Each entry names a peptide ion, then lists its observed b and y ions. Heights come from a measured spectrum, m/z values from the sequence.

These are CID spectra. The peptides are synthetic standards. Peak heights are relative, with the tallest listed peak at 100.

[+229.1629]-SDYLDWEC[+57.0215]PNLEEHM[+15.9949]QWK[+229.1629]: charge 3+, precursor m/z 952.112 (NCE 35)
mz:317.202 I:3 assignment:b(1)
mz:376.276 I:25 assignment:y(1)
mz:432.229 I:19 assignment:b(2)
mz:487.758 I:10 assignment:y(5)^2+
mz:552.279 I:2 assignment:y(6)^2+
mz:562.355 I:28 assignment:y(2)
mz:595.292 I:7 assignment:b(3)
mz:616.800 I:3 assignment:y(7)^2+
mz:673.342 I:12 assignment:y(8)^2+
mz:690.414 I:27 assignment:y(3)
mz:708.377 I:14 assignment:b(4)
mz:778.890 I:32 assignment:y(10)^2+
mz:823.404 I:100 assignment:b(5)
mz:837.449 I:25 assignment:y(4)
mz:858.905 I:38 assignment:y(11)^2+
mz:923.427 I:18 assignment:y(12)^2+
mz:974.508 I:17 assignment:y(5)
mz:1009.483 I:60 assignment:b(6)
mz:1016.466 I:67 assignment:y(13)^2+
mz:1073.980 I:10 assignment:y(14)^2+
mz:1082.961 I:21 assignment:b(15)^2+
mz:1103.551 I:20 assignment:y(6)
mz:1130.522 I:6 assignment:y(15)^2+
mz:1138.525 I:57 assignment:b(7)
mz:1146.991 I:25 assignment:b(16)^2+
mz:1212.053 I:14 assignment:y(16)^2+
mz:1232.593 I:15 assignment:y(7)
mz:1240.030 I:20 assignment:b(17)^2+
mz:1269.567 I:3 assignment:y(17)^2+
mz:1298.556 I:54 assignment:b(8)
mz:1345.677 I:2 assignment:y(8)
mz:1395.609 I:2 assignment:b(9)
mz:1459.720 I:1 assignment:y(9)
mz:1509.652 I:6 assignment:b(10)
mz:1556.773 I:7 assignment:y(10)
mz:1622.736 I:7 assignment:b(11)
mz:1716.804 I:2 assignment:y(11)
mz:1751.778 I:12 assignment:b(12)
mz:1880.821 I:12 assignment:b(13)

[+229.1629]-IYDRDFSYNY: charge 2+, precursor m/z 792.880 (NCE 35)
mz:296.124 I:1 assignment:y(2)
mz:343.254 I:7 assignment:b(1)
mz:446.740 I:11 assignment:b(5)^2+
mz:506.318 I:4 assignment:b(2)
mz:520.274 I:2 assignment:b(6)^2+
mz:540.225 I:2 assignment:y(8)^2+
mz:546.219 I:2 assignment:y(4)
mz:563.790 I:3 assignment:b(7)^2+
mz:621.345 I:33 assignment:b(3)
mz:645.322 I:17 assignment:b(8)^2+
mz:693.288 I:10 assignment:y(5)
mz:702.343 I:100 assignment:b(9)^2+
mz:777.446 I:4 assignment:b(4)
mz:892.473 I:11 assignment:b(5)
mz:964.416 I:24 assignment:y(7)
mz:1039.541 I:2 assignment:b(6)
mz:1079.443 I:3 assignment:y(8)
mz:1126.573 I:2 assignment:b(7)
mz:1242.506 I:14 assignment:y(9)
mz:1289.636 I:3 assignment:b(8)

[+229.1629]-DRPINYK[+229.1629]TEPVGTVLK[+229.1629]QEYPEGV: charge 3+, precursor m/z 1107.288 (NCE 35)
mz:345.197 I:9 assignment:b(1)
mz:401.203 I:13 assignment:y(4)
mz:501.298 I:11 assignment:b(2)
mz:564.266 I:9 assignment:y(5)
mz:673.403 I:13 assignment:b(7)^2+
mz:693.309 I:2 assignment:y(6)
mz:711.435 I:7 assignment:b(4)
mz:723.927 I:20 assignment:b(8)^2+
mz:774.927 I:31 assignment:y(12)^2+
mz:788.448 I:100 assignment:b(9)^2+
mz:821.368 I:4 assignment:y(7)
mz:824.461 I:4 assignment:y(13)^2+
mz:825.478 I:7 assignment:b(5)
mz:836.975 I:11 assignment:b(10)^2+
mz:872.988 I:18 assignment:y(14)^2+
mz:886.509 I:36 assignment:b(11)^2+
mz:915.020 I:18 assignment:b(12)^2+
mz:988.033 I:4 assignment:y(16)^2+
mz:988.541 I:7 assignment:b(6)
mz:1015.078 I:33 assignment:b(14)^2+
mz:1071.620 I:27 assignment:b(15)^2+
mz:1166.662 I:7 assignment:y(17)^2+
mz:1178.625 I:20 assignment:y(8)
mz:1248.193 I:9 assignment:y(18)^2+
mz:1250.249 I:36 assignment:b(16)^2+
mz:1291.710 I:29 assignment:y(9)
mz:1305.215 I:4 assignment:y(19)^2+
mz:1314.278 I:13 assignment:b(17)^2+
mz:1345.799 I:16 assignment:b(7)
mz:1361.757 I:4 assignment:y(20)^2+
mz:1378.799 I:71 assignment:b(18)^2+
mz:1390.778 I:9 assignment:y(10)
mz:1410.283 I:24 assignment:y(21)^2+
mz:1446.847 I:31 assignment:b(8)
mz:1460.331 I:78 assignment:b(19)^2+
mz:1488.334 I:7 assignment:y(22)^2+
mz:1491.826 I:7 assignment:y(11)
mz:1548.847 I:20 assignment:y(12)
mz:1573.379 I:16 assignment:b(21)^2+
mz:1575.890 I:18 assignment:b(9)
mz:1744.968 I:31 assignment:y(14)
mz:1772.011 I:4 assignment:b(11)
mz:1975.059 I:2 assignment:y(16)

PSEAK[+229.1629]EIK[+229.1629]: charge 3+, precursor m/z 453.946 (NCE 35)
mz:185.092 I:13 assignment:b(2)
mz:188.642 I:1 assignment:y(1)^2+
mz:245.184 I:2 assignment:y(2)^2+
mz:314.135 I:12 assignment:b(3)
mz:371.718 I:69 assignment:b(5)^2+
mz:376.276 I:84 assignment:y(1)
mz:385.172 I:10 assignment:b(4)
mz:436.240 I:95 assignment:b(6)^2+
mz:488.334 I:45 assignment:y(4)^2+
mz:489.360 I:48 assignment:y(2)
mz:492.782 I:45 assignment:b(7)^2+
mz:523.852 I:63 assignment:y(5)^2+
mz:588.374 I:100 assignment:y(6)^2+
mz:618.402 I:40 assignment:y(3)
mz:631.890 I:68 assignment:y(7)^2+
mz:742.430 I:1 assignment:b(5)

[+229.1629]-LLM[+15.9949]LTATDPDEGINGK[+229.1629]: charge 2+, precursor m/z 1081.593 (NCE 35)
mz:343.254 I:5 assignment:b(1)
mz:376.276 I:5 assignment:y(1)
mz:433.297 I:5 assignment:y(2)
mz:456.338 I:7 assignment:b(2)
mz:547.340 I:7 assignment:y(3)
mz:603.374 I:5 assignment:b(3)
mz:716.458 I:5 assignment:b(4)
mz:717.446 I:14 assignment:y(5)
mz:817.505 I:7 assignment:b(5)
mz:846.488 I:27 assignment:y(6)
mz:888.543 I:7 assignment:b(6)
mz:961.515 I:2 assignment:y(7)
mz:989.590 I:7 assignment:b(7)
mz:1058.568 I:100 assignment:y(8)
mz:1104.617 I:48 assignment:b(8)
mz:1173.595 I:11 assignment:y(9)
mz:1274.643 I:11 assignment:y(10)
mz:1316.697 I:9 assignment:b(10)
mz:1345.680 I:9 assignment:y(11)
mz:1445.740 I:5 assignment:b(11)
mz:1446.727 I:11 assignment:y(12)
mz:1559.811 I:5 assignment:y(13)

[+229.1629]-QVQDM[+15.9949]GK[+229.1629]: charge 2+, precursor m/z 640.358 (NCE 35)
mz:358.229 I:28 assignment:b(1)
mz:376.276 I:6 assignment:y(1)
mz:433.297 I:8 assignment:y(2)
mz:457.297 I:18 assignment:b(2)
mz:461.747 I:1 assignment:y(6)^2+
mz:580.333 I:61 assignment:y(3)
mz:585.356 I:12 assignment:b(3)
mz:695.360 I:9 assignment:y(4)
mz:700.383 I:100 assignment:b(4)
mz:823.418 I:10 assignment:y(5)
mz:847.418 I:4 assignment:b(5)
mz:904.440 I:3 assignment:b(6)
mz:922.487 I:22 assignment:y(6)

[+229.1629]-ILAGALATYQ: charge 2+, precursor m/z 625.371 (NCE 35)
mz:310.140 I:55 assignment:y(2)
mz:343.254 I:9 assignment:b(1)
mz:411.187 I:41 assignment:y(3)
mz:456.338 I:9 assignment:b(2)
mz:482.225 I:32 assignment:y(4)
mz:527.375 I:9 assignment:b(3)
mz:584.397 I:5 assignment:b(4)
mz:595.309 I:27 assignment:y(5)
mz:655.434 I:27 assignment:b(5)
mz:723.367 I:5 assignment:y(7)
mz:768.518 I:45 assignment:b(6)
mz:794.404 I:9 assignment:y(8)
mz:839.555 I:82 assignment:b(7)
mz:907.488 I:14 assignment:y(9)
mz:940.603 I:100 assignment:b(8)
mz:1103.666 I:86 assignment:b(9)

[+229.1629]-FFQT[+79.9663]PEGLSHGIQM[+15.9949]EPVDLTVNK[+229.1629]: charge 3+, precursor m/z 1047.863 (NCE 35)
mz:376.276 I:19 assignment:y(1)
mz:377.239 I:9 assignment:b(1)
mz:490.319 I:12 assignment:y(2)
mz:509.311 I:1 assignment:y(7)^2+
mz:524.307 I:5 assignment:b(2)
mz:589.387 I:8 assignment:y(3)
mz:622.358 I:2 assignment:y(9)^2+
mz:652.366 I:9 assignment:b(3)
mz:690.435 I:17 assignment:y(4)
mz:695.876 I:2 assignment:y(10)^2+
mz:727.339 I:6 assignment:b(10)^2+
mz:755.850 I:9 assignment:b(11)^2+
mz:759.905 I:7 assignment:y(11)^2+
mz:803.519 I:34 assignment:y(5)
mz:812.392 I:14 assignment:b(12)^2+
mz:816.447 I:5 assignment:y(12)^2+
mz:833.380 I:9 assignment:b(4)
mz:844.958 I:7 assignment:y(13)^2+
mz:876.421 I:11 assignment:b(13)^2+
mz:913.488 I:20 assignment:y(14)^2+
mz:918.546 I:21 assignment:y(6)
mz:930.432 I:6 assignment:b(5)
mz:949.939 I:10 assignment:b(14)^2+
mz:957.004 I:37 assignment:y(15)^2+
mz:1013.546 I:15 assignment:y(16)^2+
mz:1014.460 I:27 assignment:b(15)^2+
mz:1017.614 I:22 assignment:y(7)
mz:1059.475 I:8 assignment:b(6)
mz:1062.987 I:2 assignment:b(16)^2+
mz:1106.578 I:2 assignment:y(18)^2+
mz:1112.521 I:8 assignment:b(17)^2+
mz:1114.667 I:61 assignment:y(8)
mz:1116.496 I:8 assignment:b(7)
mz:1155.104 I:100 assignment:y(19)^2+
mz:1170.034 I:17 assignment:b(18)^2+
mz:1226.577 I:9 assignment:b(19)^2+
mz:1229.581 I:10 assignment:b(8)
mz:1243.710 I:19 assignment:y(9)
mz:1245.611 I:3 assignment:y(20)^2+
mz:1277.100 I:3 assignment:b(20)^2+
mz:1309.640 I:5 assignment:y(21)^2+
mz:1316.613 I:1 assignment:b(9)
mz:1326.635 I:11 assignment:b(21)^2+
mz:1383.175 I:3 assignment:y(22)^2+
mz:1383.656 I:4 assignment:b(22)^2+
mz:1390.745 I:7 assignment:y(10)
mz:1453.672 I:6 assignment:b(10)
mz:1518.803 I:5 assignment:y(11)
mz:1623.777 I:5 assignment:b(12)
mz:1631.888 I:3 assignment:y(12)
mz:1688.909 I:7 assignment:y(13)
mz:1751.836 I:2 assignment:b(13)

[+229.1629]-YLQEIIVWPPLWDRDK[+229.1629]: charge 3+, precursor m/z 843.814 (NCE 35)
mz:324.206 I:12 assignment:y(3)^2+
mz:376.276 I:37 assignment:y(1)
mz:381.719 I:1 assignment:y(4)^2+
mz:393.234 I:13 assignment:b(1)
mz:474.759 I:5 assignment:y(5)^2+
mz:491.303 I:7 assignment:y(2)
mz:506.318 I:14 assignment:b(2)
mz:531.301 I:4 assignment:y(6)^2+
mz:579.827 I:15 assignment:y(7)^2+
mz:628.353 I:100 assignment:y(8)^2+
mz:634.376 I:16 assignment:b(3)
mz:647.404 I:7 assignment:y(3)
mz:721.393 I:47 assignment:y(9)^2+
mz:762.431 I:13 assignment:y(4)
mz:763.419 I:49 assignment:b(4)
mz:770.927 I:19 assignment:y(10)^2+
mz:827.469 I:45 assignment:y(11)^2+
mz:876.503 I:44 assignment:b(5)
mz:884.011 I:13 assignment:y(12)^2+
mz:948.510 I:16 assignment:y(5)
mz:989.587 I:34 assignment:b(6)
mz:1012.562 I:17 assignment:y(14)^2+
mz:1020.069 I:8 assignment:b(14)^2+
mz:1061.594 I:3 assignment:y(6)
mz:1069.104 I:20 assignment:y(15)^2+
mz:1077.583 I:45 assignment:b(15)^2+
mz:1088.655 I:56 assignment:b(7)
mz:1158.647 I:22 assignment:y(7)
mz:1255.700 I:64 assignment:y(8)
mz:1274.735 I:17 assignment:b(8)
mz:1441.779 I:11 assignment:y(9)
mz:1540.847 I:6 assignment:y(10)
mz:1653.931 I:1 assignment:y(11)
mz:1883.031 I:2 assignment:b(13)

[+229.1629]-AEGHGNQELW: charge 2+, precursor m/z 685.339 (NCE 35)
mz:318.181 I:2 assignment:y(2)
mz:398.201 I:3 assignment:b(6)^2+
mz:430.250 I:4 assignment:b(2)
mz:462.230 I:14 assignment:b(7)^2+
mz:487.271 I:2 assignment:b(3)
mz:526.752 I:90 assignment:b(8)^2+
mz:575.282 I:4 assignment:y(4)
mz:583.294 I:100 assignment:b(9)^2+
mz:624.330 I:9 assignment:b(4)
mz:746.347 I:1 assignment:y(6)
mz:795.395 I:4 assignment:b(6)
mz:923.453 I:4 assignment:b(7)
mz:940.427 I:2 assignment:y(8)
mz:1052.496 I:3 assignment:b(8)

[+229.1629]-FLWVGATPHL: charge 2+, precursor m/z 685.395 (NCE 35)
mz:269.161 I:13 assignment:y(2)
mz:269.653 I:2 assignment:y(5)^2+
mz:366.214 I:40 assignment:y(3)
mz:377.239 I:4 assignment:b(1)
mz:467.261 I:4 assignment:y(4)
mz:490.323 I:8 assignment:b(2)
mz:595.320 I:7 assignment:y(6)
mz:619.848 I:76 assignment:b(9)^2+
mz:694.388 I:2 assignment:y(7)
mz:775.470 I:20 assignment:b(4)
mz:832.492 I:10 assignment:b(5)
mz:880.468 I:3 assignment:y(8)
mz:903.529 I:25 assignment:b(6)
mz:993.552 I:2 assignment:y(9)
mz:1004.577 I:100 assignment:b(7)
mz:1101.629 I:2 assignment:b(8)

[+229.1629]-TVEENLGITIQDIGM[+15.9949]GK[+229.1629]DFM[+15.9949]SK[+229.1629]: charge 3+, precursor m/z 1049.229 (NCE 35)
mz:757.412 I:40 assignment:y(4)
mz:802.414 I:100 assignment:b(5)
mz:915.498 I:40 assignment:b(6)
mz:972.520 I:40 assignment:b(7)
mz:1031.042 I:40 assignment:y(14)^2+
mz:1085.604 I:40 assignment:b(8)
mz:1116.094 I:20 assignment:y(16)^2+
mz:1186.652 I:20 assignment:b(9)
mz:1195.138 I:20 assignment:b(18)^2+
mz:1229.696 I:20 assignment:y(6)
mz:1542.821 I:60 assignment:b(12)

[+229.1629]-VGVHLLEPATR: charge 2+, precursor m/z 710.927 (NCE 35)
mz:276.167 I:3 assignment:y(2)
mz:287.153 I:1 assignment:y(5)^2+
mz:329.239 I:13 assignment:b(1)
mz:343.695 I:1 assignment:y(6)^2+
mz:368.239 I:5 assignment:b(5)^2+
mz:386.260 I:22 assignment:b(2)
mz:400.237 I:1 assignment:y(7)^2+
mz:424.781 I:3 assignment:b(6)^2+
mz:444.257 I:96 assignment:y(4)
mz:468.767 I:4 assignment:y(8)^2+
mz:485.328 I:30 assignment:b(3)
mz:489.303 I:8 assignment:b(7)^2+
mz:518.301 I:1 assignment:y(9)^2+
mz:537.829 I:5 assignment:b(8)^2+
mz:546.812 I:4 assignment:y(10)^2+
mz:573.299 I:14 assignment:y(5)
mz:622.387 I:36 assignment:b(4)
mz:623.871 I:12 assignment:b(10)^2+
mz:686.383 I:26 assignment:y(6)
mz:735.471 I:27 assignment:b(5)
mz:799.467 I:25 assignment:y(7)
mz:848.556 I:29 assignment:b(6)
mz:936.526 I:49 assignment:y(8)
mz:977.598 I:100 assignment:b(7)
mz:1035.595 I:6 assignment:y(9)
mz:1074.651 I:2 assignment:b(8)
mz:1092.616 I:37 assignment:y(10)
mz:1145.688 I:3 assignment:b(9)
mz:1246.736 I:7 assignment:b(10)

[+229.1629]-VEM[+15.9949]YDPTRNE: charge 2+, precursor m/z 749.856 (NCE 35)
mz:329.239 I:2 assignment:b(1)
mz:458.281 I:4 assignment:b(2)
mz:605.317 I:2 assignment:b(3)
mz:616.305 I:100 assignment:y(5)
mz:619.308 I:3 assignment:b(8)^2+
mz:676.329 I:4 assignment:b(9)^2+
mz:731.332 I:5 assignment:y(6)
mz:883.407 I:61 assignment:b(5)
mz:1041.431 I:1 assignment:y(8)
mz:1170.473 I:1 assignment:y(9)